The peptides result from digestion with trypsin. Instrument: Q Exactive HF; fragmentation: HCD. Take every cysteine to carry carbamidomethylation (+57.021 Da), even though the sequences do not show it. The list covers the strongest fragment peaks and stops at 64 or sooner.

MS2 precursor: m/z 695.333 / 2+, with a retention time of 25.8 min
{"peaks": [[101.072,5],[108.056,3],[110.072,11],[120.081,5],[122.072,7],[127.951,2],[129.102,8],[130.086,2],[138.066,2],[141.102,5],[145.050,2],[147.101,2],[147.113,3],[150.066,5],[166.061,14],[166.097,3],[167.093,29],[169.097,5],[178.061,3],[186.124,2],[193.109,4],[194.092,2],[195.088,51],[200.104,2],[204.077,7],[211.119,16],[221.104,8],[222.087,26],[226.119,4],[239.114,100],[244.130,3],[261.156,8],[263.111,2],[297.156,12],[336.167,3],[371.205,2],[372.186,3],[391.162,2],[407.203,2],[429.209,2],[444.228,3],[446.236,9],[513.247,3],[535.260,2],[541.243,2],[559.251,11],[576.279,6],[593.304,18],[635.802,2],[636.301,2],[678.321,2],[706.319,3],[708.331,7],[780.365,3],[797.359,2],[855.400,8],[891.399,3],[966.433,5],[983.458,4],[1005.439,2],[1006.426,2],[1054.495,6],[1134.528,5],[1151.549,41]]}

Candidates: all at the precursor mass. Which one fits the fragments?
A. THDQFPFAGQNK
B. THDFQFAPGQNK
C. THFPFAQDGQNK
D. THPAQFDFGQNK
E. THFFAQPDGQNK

D: THPAQFDFGQNK.

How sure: 99%
Marked peaks: 101.072 immonium Q | 110.072 immonium H | 120.081 immonium F | 129.102 y1-H2O | 130.086 y1-NH3 | 141.102 int PA-CO | 147.113 y1 | 169.097 int PA | 200.104 int AQ | 211.119 a2 | 221.104 b2-H2O | 239.114 b2 | 244.130 y2-NH3 | 261.156 y2 | 297.156 int PAQ | 336.167 b3 | 371.205 y3-H2O | 372.186 y3-NH3 | 391.162 int QFD | 407.203 b4 | 429.209 y4-NH3 | 446.236 y4 | 535.260 b5 | 559.251 int PAQFD | 576.279 y10 2+ | 593.304 y5 | 635.802 y11-H2O 2+ | 636.301 y11-H2O 2+ M+1 | 706.319 int PAQFDF | 708.331 y6 | 797.359 b7 | 855.400 y7 | 966.433 y8-NH3 | 983.458 y8 | 1054.495 y9 | 1134.528 y10-NH3 | 1151.549 y10